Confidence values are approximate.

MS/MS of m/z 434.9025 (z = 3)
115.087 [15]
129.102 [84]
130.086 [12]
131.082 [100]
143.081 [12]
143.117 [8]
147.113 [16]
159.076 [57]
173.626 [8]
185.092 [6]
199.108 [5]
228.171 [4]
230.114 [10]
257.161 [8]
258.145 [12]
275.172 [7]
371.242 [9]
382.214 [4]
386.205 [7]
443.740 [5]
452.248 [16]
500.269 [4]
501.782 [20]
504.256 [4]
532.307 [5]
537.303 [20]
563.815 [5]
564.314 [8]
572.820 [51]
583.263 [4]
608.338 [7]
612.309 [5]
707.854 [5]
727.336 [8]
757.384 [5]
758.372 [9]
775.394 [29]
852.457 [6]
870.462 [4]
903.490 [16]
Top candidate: SAAAVKNEKEQK
ID confidence: almost certain, 99%
Modifications: none
Formula: C54H95N17O20
Precursor mass error: -6.3 ppm
Matched intensity: 86%
Taxon: Homo sapiens
Neutral mass: 1301.686 Da
Residues the ladder does not order: N7-E8, K9-E10
Labelled peaks:
| m/z | ion |
|---|---|
| 115.087 | internal AA-28 |
| 129.102 | y(1)-18 |
| 130.086 | y(1)-17 |
| 131.082 | a(2) |
| 143.081 | internal AA |
| 147.113 | y(1) |
| 159.076 | b(2) |
| 228.171 | internal VK |
| 230.114 | b(3) |
| 257.161 | y(2)-18 |
| 258.145 | y(2)-17 |
| 275.172 | y(2) |
| 382.214 | y(10)^3+ |
| 386.205 | b(8)^2+ |
| 443.740 | y(7)-17^2+ |
| 452.248 | y(7)^2+ |
| 501.782 | y(8)^2+ |
| 532.307 | y(4) |
| 537.303 | y(9)^2+ |
| 563.815 | y(10)-18^2+ |
| 572.820 | y(10)^2+ |
| 608.338 | y(11)^2+ |
| 757.384 | y(6)-18 |
| 758.372 | y(6)-17 |
| 775.394 | y(6) |
| 903.490 | y(7) |

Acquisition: Derived from Homo sapiens. Sample conditions: material: cell line; strain: PEO4. Protein digestion was performed with trypsin. Frag. method: HCD.